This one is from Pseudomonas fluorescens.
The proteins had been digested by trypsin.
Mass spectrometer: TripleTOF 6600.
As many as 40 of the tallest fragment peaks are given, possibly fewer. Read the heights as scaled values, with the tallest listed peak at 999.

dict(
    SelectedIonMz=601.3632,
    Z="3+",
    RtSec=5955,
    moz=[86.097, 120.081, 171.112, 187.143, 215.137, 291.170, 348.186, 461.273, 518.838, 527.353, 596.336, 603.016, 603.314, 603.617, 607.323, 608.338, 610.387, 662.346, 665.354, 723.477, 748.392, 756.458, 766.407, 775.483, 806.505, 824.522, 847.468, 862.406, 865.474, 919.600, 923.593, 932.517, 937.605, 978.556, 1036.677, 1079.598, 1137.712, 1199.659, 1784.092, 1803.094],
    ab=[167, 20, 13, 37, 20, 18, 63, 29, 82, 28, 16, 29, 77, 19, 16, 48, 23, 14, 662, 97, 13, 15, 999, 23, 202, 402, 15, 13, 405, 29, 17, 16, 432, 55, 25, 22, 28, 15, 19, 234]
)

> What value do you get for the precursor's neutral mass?
The value is 1801.068 Da, the product of (m/z − 1.00728) and 3.

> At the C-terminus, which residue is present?
The residue is lysine (K).

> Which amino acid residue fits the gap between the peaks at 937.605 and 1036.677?
Gap: 99.072 | Match: valine (V) | Residue mass: 99.068

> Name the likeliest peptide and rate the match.
TLAKLPVTIVTGFLGSGK (prob. 0.99)

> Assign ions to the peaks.
766.41,y8
665.35,y7
937.61,b9
865.47,y9
824.52,b8
806.51,b8-H2O
86.10,imm(L/I)
723.48,b7
518.84,b10++
348.19,y4
978.56,y10
608.34,y6
187.14,a2
461.27,y5
919.60,b9-H2O
527.35,b5
1137.71,b11
1036.68,b10
1079.60,y11
215.14,b2
120.08,imm(F)
291.17,y3
847.47,y9-H2O
756.46,b15++
171.11,internal LG
748.39,y8-H2O

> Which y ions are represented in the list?
y3, y4, y5, y6, y7, y8, y9, y10 and y11.

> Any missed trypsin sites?
1 (after K4).

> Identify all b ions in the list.
b2, b5, b7, b8, b9, b10, b11 and b15.